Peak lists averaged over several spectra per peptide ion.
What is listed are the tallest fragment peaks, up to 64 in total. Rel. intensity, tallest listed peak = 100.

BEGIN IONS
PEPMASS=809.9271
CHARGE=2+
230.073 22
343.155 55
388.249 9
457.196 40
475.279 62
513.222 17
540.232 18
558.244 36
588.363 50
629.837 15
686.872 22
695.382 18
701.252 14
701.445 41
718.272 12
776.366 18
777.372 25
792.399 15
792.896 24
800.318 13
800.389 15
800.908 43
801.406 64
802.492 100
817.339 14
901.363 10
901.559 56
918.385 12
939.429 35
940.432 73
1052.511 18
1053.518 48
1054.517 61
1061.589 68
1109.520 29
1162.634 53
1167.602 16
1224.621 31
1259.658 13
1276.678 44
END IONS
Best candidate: NDLNTC[Carbamidomethyl]VTLLSQLK - confident, 99%
Formula: C68H119N19O24S | Calculated mass: 1617.8396 Da | Cleavages seen: 10 of 13 | Residues the ladder does not order: N1-D2, Q12-K14
Peaks accounted for: 388.249 = y3; 475.279 = y4; 588.363 = y5; 701.445 = y6; 802.492 = y7; 901.559 = y8; 1061.589 = y9; 1162.634 = y10; 1276.678 = y11; 695.382 = y12^2; 230.073 = b2; 343.155 = b3; 457.196 = b4; 558.244 = b5; 718.272 = b6; 817.339 = b7; 918.385 = b8; 1259.658 = y11-NH3; 629.837 = y11-H2O^2; 686.872 = y12-NH3^2; 540.232 = b5-H2O; 701.252 = b6-NH3; 800.318 = b7-NH3; 901.363 = b8-NH3; 800.908 = precursor-H2O^2; 801.406 = precursor-NH3^2

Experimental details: Species of origin: Zea mays. Dissociation method: CID.